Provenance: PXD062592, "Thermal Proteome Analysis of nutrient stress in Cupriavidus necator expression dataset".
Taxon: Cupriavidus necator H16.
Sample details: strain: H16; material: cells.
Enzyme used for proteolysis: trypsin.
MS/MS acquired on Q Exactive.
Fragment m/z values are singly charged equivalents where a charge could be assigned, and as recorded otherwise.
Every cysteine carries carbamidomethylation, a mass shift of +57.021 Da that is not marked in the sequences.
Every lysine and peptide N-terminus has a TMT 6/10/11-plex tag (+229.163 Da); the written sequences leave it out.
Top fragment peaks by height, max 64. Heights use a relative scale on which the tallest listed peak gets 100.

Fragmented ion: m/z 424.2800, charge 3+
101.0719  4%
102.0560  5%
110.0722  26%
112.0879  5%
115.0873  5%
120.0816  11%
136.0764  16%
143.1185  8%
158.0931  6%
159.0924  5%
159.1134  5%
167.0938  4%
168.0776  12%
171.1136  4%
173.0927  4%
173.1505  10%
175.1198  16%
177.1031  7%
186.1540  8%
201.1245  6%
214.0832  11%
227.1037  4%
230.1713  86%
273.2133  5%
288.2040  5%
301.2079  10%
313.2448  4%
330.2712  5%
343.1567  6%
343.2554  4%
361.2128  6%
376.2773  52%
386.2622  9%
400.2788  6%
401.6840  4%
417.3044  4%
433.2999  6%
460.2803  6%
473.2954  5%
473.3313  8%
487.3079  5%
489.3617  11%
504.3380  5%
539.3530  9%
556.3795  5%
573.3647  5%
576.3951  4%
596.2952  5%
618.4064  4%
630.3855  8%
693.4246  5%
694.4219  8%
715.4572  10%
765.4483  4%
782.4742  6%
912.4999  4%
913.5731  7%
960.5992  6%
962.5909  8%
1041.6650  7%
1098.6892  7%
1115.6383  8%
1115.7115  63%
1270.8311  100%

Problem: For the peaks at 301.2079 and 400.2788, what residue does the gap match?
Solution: The gap comes to 99.0709. The residue that fits is valine (V), residue mass 99.0684.

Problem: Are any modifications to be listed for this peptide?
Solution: The answer is no.

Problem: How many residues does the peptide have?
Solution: 7 residues long.

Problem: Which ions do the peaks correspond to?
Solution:
376.2773 y1
489.3617 y2
618.4064 y3
715.4572 y4
301.2079 b1
400.2788 b2
556.3795 b3
782.4742 b5
539.3530 b3-17
765.4483 b5-17
273.2133 a1
1270.8311 p
102.0560 imm. E
112.0879 imm. R-17
230.1713 intact tag

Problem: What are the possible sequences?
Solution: AVRPEIK
Estimated probability: 0.99
Other possibilities: none

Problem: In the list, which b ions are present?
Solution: b1, b2, b3 and b5.

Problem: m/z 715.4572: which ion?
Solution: m/z 715.4572 is y4: the last 4 residues (PEIK), charge 1+.

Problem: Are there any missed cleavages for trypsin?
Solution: None were missed.

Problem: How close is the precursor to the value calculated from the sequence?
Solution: The computed m/z is 424.2798; the error is therefore +0.6 ppm.